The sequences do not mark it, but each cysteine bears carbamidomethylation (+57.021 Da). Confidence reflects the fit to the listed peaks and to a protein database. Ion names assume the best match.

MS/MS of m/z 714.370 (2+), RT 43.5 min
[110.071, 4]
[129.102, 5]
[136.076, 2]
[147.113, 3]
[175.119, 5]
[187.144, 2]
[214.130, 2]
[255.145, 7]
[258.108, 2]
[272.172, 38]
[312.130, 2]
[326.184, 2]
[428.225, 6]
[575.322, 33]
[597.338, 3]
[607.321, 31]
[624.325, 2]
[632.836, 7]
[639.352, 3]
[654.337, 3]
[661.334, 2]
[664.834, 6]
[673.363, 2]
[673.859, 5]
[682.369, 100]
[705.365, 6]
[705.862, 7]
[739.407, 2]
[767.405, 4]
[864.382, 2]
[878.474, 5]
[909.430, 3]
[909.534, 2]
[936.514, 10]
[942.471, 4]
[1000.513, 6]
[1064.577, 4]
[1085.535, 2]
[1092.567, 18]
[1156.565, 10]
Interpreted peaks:
m/z 175.12: y1
m/z 255.15: y2-NH3
m/z 272.17: y2
m/z 428.23: b4
m/z 575.32: y10-CH4SO++
m/z 597.34: y5-CH4SO
m/z 607.32: y10++
m/z 632.84: y11-CH4SO++
m/z 661.33: y5
m/z 664.83: y11++
m/z 682.37: precursor-CH4SO++
m/z 705.37: precursor-H2O++
m/z 705.86: precursor-NH3++
m/z 739.41: a7
m/z 767.41: b7
m/z 936.51: y8-CH4SO
m/z 1000.51: y8
m/z 1092.57: b10-CH4SO
m/z 1156.57: b10
Best match: VN[Deamidated]GRPLEM[Oxidation]IEPR
Estimated confidence: 0.99
Calculated mass: 1426.7238 Da
Bonds covered: 6 of 11
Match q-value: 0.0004
Stretches of unproven order: G3-R4, P5-E7, M8-E10

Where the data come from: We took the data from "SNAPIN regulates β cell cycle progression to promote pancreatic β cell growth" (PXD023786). The sample under study is from Mus musculus. Sample conditions: strain: Min6; material: pancreatic beta cell line cells; treatment: anti-Flag pull-down; extract: Flag immunoprecipitation eluate. The protease here was trypsin. Fragmentation was carried out by HCD, with Orbitrap Fusion Lumos as the instrument.